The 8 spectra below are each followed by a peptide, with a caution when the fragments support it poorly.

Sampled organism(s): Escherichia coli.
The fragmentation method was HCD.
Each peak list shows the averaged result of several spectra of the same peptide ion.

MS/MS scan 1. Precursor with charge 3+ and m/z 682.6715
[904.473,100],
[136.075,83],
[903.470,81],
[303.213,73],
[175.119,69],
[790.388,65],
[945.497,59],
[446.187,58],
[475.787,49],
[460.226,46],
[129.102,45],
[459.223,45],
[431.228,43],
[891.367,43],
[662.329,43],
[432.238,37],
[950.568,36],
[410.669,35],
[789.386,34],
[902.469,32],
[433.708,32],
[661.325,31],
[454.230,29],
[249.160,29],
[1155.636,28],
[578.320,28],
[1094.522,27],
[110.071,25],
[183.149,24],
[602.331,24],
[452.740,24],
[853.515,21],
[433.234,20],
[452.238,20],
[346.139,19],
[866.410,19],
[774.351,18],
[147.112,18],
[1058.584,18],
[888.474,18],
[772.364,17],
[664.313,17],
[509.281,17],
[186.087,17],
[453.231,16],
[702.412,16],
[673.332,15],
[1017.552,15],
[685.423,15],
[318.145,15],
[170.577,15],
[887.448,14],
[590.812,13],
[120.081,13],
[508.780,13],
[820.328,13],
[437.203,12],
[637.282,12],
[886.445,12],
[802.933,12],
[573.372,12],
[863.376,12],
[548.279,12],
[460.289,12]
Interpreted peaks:
175.119 → y1 +R
460.289 → y4 +ALT
573.372 → y5 +I
702.412 → y6 +E
888.474 → y8 +DA
945.497 → y9 +G
1058.584 → y10 +L
1155.636 → y11 +P
578.320 → y11^2
186.087 → b2 +[Carbamidomethyl]-AG
820.328 → b8
410.669 → b8^2
891.367 → b9 +A
446.187 → b9^2
637.282 → b13^2
863.376 → a9
454.230 → int(PLGDA)
110.071 → immonium H
Assignment: [Carbamidomethyl]-AGTHDSHGAPLGDAEIALTR
Probability: 30%
Other contenders: AGTH[Carbamidomethyl]DSHGAPLGDAEIALTR (30%); AGTHDSH[Carbamidomethyl]GAPLGDAEIALTR (30%); AGTHD[Carbamidomethyl]SHGAPLGDAEIALTR (5%)
Same sequence; the site is what is uncertain.

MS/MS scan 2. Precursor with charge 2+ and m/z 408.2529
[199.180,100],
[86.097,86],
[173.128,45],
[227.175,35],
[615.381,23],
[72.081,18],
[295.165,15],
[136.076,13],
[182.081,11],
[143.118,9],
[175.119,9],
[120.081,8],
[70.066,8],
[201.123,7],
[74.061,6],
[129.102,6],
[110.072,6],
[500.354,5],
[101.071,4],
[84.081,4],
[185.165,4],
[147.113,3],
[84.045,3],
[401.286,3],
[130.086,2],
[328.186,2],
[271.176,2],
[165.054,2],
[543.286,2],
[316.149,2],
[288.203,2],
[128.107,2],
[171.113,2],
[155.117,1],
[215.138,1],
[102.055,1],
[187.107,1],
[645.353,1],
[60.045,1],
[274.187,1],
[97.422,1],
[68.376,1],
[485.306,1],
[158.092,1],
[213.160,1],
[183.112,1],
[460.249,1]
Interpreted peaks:
175.119 → y1 +R
288.203 → y2 +I
401.286 → y3 +L
500.354 → y4 +V
615.381 → y5 +D
201.123 → b2 +TV
316.149 → b3 +D
158.092 → y1-NH3
271.176 → y2-NH3
183.112 → b2-H2O
74.061 → a1
173.128 → a2
185.165 → int(VL-CO)
199.180 → int(LI-CO)
213.160 → int(VL)
227.175 → int(LI)
328.186 → int(DVL)
72.081 → immonium V
86.097 → immonium L/I
Assignment: TVDVLIR
Probability: 99%
Other contenders: nothing close
Chemical formula: C36H66N10O11 | Order not shown by the fragments: T1-V2

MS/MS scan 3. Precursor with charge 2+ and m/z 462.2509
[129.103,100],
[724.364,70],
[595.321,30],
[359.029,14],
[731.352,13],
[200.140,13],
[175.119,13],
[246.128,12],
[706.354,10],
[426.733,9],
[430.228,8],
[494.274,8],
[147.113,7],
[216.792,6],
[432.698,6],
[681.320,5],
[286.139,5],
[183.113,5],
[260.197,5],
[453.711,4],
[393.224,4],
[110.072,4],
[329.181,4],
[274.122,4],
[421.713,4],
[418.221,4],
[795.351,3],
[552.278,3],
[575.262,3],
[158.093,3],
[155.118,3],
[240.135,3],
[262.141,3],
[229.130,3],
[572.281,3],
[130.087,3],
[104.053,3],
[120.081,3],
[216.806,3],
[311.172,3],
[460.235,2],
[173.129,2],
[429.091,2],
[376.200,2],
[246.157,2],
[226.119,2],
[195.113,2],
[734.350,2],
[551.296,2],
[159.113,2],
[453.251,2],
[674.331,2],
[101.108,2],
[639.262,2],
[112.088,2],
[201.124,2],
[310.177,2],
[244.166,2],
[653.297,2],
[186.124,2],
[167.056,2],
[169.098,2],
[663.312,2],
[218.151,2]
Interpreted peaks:
175.119 → y1 +R
246.157 → y2 +A
393.224 → y3 +F
494.274 → y4 +T
595.321 → y5 +T
724.364 → y6 +E
426.733 → y7^2 +K
200.140 → b2 +AK
329.181 → b3 +E
430.228 → b4 +T
158.093 → y1-NH3
229.130 → y2-NH3
376.200 → y3-NH3
706.354 → y6-H2O
418.221 → y7-NH3^2
183.113 → b2-NH3
311.172 → b3-H2O
453.251 → prec-H2O^2
460.235 → int(KETT)
101.108 → immonium K
112.088 → immonium R-NH3
120.081 → immonium F
Assignment: AKETTFAR
Probability: 99%
Other contenders: nothing close
Chemical formula: C40H66N12O13 | Order not shown by the fragments: none

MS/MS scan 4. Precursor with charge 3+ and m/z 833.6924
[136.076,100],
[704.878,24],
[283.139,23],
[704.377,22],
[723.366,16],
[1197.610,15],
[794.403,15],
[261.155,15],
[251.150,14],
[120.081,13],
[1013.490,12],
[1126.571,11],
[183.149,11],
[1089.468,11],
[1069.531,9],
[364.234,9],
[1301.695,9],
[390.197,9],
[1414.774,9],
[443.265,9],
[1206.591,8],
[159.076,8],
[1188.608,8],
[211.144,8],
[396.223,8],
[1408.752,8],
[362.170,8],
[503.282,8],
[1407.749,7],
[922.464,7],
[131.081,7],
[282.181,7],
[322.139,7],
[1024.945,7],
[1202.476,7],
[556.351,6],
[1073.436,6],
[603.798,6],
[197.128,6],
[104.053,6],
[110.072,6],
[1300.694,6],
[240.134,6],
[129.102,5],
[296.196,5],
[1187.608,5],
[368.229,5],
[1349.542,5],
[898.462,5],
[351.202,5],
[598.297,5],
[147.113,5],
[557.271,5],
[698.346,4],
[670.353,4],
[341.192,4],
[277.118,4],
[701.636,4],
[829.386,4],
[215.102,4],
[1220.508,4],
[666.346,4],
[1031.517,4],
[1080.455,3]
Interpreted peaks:
147.113 → y1 +K
261.155 → y3 +GG
131.081 → y3^2
390.197 → y4 +E
503.282 → y5 +L
666.346 → y6 +Y
723.366 → y7 +G
794.403 → y8 +A
1202.476 → y9 +C[Glutathione]
1349.542 → y10 +F
1089.468 → y18^2
159.076 → b2 +SA
322.139 → b3 +Y
129.102 → y1-H2O
1080.455 → y18-H2O^2
283.139 → int(PGQ)
396.223 → int(PGQI)
104.053 → immonium M
120.081 → immonium F
136.076 → immonium Y
Assignment: SAYPGQITSNMFC[Glutathione]AGYLEGGK
Probability: 99%
Other contenders: nothing close
Chemical formula: C106H159N27O37S3 | Order not shown by the fragments: S1-A2, P4-M11

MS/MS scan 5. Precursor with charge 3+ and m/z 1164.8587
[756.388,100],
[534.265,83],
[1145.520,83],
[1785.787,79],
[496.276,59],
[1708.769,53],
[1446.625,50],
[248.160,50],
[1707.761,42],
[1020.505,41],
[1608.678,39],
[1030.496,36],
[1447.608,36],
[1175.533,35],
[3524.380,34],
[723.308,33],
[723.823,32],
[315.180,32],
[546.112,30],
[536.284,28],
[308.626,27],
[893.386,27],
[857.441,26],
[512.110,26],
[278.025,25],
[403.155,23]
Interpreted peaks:
248.160 → y2 +TK
496.276 → y4 +TF
756.388 → y6 +PY
857.441 → y7 +T
1020.505 → y8 +Y
1785.787 → y14
893.386 → y14^2
534.265 → b4
1030.496 → b8
1145.520 → b9 +D
723.308 → b12^2 +GNE
1608.678 → b13 +Y
1707.761 → b14 +V
1708.769 → b14 13C
Assignment: RYVDFSYVDGNEYVFMDKEDYTPYTFTK
Probability: 90%
Other contenders: nothing close
Chemical formula: C162H222N34O51S | Order not shown by the fragments: R1-D4, F5-V8, G10-E12, F15-D20, P23-Y24, T25-F26, T27-K28

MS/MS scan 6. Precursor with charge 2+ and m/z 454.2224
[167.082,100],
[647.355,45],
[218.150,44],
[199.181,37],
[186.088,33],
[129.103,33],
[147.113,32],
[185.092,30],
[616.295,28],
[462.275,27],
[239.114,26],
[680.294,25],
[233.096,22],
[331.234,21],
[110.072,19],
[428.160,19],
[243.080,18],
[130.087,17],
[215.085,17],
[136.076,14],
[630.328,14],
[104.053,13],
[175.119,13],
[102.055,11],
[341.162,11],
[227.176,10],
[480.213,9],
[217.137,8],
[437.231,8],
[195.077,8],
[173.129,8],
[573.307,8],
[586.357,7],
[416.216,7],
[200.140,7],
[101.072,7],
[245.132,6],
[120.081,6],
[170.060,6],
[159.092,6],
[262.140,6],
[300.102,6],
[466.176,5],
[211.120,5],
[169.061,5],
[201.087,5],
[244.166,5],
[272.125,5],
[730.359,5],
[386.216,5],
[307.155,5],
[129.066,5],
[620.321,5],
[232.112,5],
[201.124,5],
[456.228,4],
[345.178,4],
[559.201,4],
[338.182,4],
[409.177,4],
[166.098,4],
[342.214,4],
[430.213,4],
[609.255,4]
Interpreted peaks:
147.113 → y1 +K
218.150 → y2 +A
331.234 → y3 +L
462.275 → y4 +M
647.355 → y6 +GQ
129.103 → y1-H2O
130.087 → y1-NH3
200.140 → y2-H2O
201.124 → y2-NH3
573.307 → y5-NH3
630.328 → y6-NH3
243.080 → b2-H2O
300.102 → b3-H2O
428.160 → b4-H2O
559.201 → b5-H2O
102.055 → a1
233.096 → a2
430.213 → int(GQML)
101.072 → immonium Q
104.053 → immonium M
Assignment: EMGQMLAK
Probability: 99%
Other contenders: nothing close
Chemical formula: C37H66N10O12S2 | Order not shown by the fragments: E1-M2, G3-Q4

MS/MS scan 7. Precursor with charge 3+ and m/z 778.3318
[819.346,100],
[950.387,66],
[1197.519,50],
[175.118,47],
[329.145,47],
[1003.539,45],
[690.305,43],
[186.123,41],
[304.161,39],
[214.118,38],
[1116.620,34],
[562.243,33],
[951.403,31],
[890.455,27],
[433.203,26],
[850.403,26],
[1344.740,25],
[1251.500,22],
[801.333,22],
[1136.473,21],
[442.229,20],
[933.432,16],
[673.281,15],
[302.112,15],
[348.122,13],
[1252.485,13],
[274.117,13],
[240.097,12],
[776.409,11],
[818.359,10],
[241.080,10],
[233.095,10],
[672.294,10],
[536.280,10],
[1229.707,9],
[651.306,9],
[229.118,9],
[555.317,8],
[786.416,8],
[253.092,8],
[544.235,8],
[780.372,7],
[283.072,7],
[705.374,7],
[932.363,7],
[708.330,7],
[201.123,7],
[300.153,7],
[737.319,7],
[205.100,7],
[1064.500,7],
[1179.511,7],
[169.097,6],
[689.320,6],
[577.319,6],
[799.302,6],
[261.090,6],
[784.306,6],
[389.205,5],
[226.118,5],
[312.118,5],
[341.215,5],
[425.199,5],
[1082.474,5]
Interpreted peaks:
175.118 → y1 +R
304.161 → y2 +E
433.203 → y3 +Q[Deamidated]
562.243 → y4 +E
690.305 → y5 +Q
819.346 → y6 +E
950.387 → y7 +M
1136.473 → y8 +W
1251.500 → y9 +D
300.153 → b3 +IGE
536.280 → b5 +VH
651.306 → b6 +D
708.330 → b7 +G
850.403 → b9 +AA
1197.519 → b12 +TMD
544.235 → y4-H2O
672.294 → y5-H2O
673.281 → y5-NH3
801.333 → y6-H2O
933.432 → b10-H2O
1179.511 → b12-H2O
201.123 → int(EV-CO)
205.100 → int(TM-CO)
229.118 → int(EV)
233.095 → int(TM)
253.092 → int(HD)
261.090 → int(ME)
274.117 → int(DW-CO)
302.112 → int(DW)
348.122 → int(TMD)
951.403 → y7 13C
1252.485 → y9 13C
Assignment: IGEVHDGAATMDWMEQEQ[Deamidated]ER
Probability: 99%
Other contenders: nothing close
Chemical formula: C96H145N27O37S2 | Order not shown by the fragments: I1-E3, V4-H5, T10-M11

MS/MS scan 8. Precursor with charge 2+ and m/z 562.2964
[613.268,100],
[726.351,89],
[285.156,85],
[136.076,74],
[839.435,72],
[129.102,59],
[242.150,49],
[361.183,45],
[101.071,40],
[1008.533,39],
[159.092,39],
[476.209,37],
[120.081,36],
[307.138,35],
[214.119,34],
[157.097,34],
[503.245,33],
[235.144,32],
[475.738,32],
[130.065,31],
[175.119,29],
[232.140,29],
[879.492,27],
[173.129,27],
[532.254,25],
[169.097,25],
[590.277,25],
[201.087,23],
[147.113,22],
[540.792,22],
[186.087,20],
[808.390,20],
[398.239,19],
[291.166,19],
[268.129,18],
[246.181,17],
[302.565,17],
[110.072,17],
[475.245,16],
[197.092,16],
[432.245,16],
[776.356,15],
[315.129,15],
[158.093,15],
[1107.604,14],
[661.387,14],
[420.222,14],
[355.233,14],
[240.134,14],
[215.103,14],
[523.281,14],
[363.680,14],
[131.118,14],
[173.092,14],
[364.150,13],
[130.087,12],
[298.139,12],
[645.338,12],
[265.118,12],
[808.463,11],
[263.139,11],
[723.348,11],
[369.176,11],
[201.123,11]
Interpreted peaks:
175.119 → y1 +R
232.140 → y2 +G
361.183 → y3 +E
476.209 → y4 +D
613.268 → y5 +H
307.138 → y5^2
726.351 → y6 +L
363.680 → y6^2
839.435 → y7 +L
420.222 → y7^2
157.097 → b1 +[Carbamyl]-L
285.156 → b2 +Q
398.239 → b3 +L
475.245 → b8^2
158.093 → y1-NH3
475.738 → y8-NH3^2
268.129 → b2-NH3
129.102 → a1
242.150 → int(QL)
355.233 → int(QLL)
101.071 → immonium Q
110.072 → immonium H
Assignment: [Carbamyl]-LQLLHDEGR
Probability: 99%
Other contenders: nothing close
Chemical formula: C47H78N16O16 | Order not shown by the fragments: none